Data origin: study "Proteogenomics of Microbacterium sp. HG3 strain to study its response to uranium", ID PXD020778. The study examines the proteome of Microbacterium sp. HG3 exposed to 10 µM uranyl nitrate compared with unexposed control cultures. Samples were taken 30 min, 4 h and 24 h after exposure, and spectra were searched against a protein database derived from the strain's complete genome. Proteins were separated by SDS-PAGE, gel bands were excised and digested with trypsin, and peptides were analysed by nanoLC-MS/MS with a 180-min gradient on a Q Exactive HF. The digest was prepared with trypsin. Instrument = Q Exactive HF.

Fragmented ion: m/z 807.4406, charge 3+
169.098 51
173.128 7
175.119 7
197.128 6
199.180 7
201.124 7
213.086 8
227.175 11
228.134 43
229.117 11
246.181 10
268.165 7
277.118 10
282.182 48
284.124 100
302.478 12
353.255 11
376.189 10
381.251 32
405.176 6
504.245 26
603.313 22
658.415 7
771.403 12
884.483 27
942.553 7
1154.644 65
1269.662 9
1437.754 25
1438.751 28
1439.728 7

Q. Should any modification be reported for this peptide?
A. Nope.

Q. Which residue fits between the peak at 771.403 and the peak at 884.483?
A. Peak-to-peak difference 113.080; matches leucine or isoleucine (L/I), residue mass 113.084.

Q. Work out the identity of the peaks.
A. 246.18 [y_2 +VK], 658.42 [y_6], 942.55 [y_9 +ANV], 1154.64 [y_11 +PD], 1269.66 [y_12 +D], 1437.75 [y_14 +PA], 228.13 [b_2 +VQ], 504.25 [b_4 +FE], 603.31 [b_5 +V], 771.40 [b_7 +PA], 884.48 [b_8 +I], 268.17 [internal VPA], 282.18 [internal PAI], 284.12 [internal PAD], 376.19 [internal FEV], 381.25 [internal VPAI], 405.18 [internal QFE], 1438.75 [y_14 M+1]

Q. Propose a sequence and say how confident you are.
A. VQFEVPAIVPADPDANVADLLVK
How sure: almost certain
Runners-up: n/a

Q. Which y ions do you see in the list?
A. y2, y6, y9, y11, y12 and y14.

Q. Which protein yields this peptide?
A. Acyl-CoA synthetase (PWF71_06360, A0AAJ5VDP3, Microbacterium maritypicum), residues 2 to 24; the same sequence is also encoded elsewhere (other genes: 1).

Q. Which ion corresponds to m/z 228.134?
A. The m/z 228.134 peak is b_2, meaning the first 2 residues (VQ), charge 1+.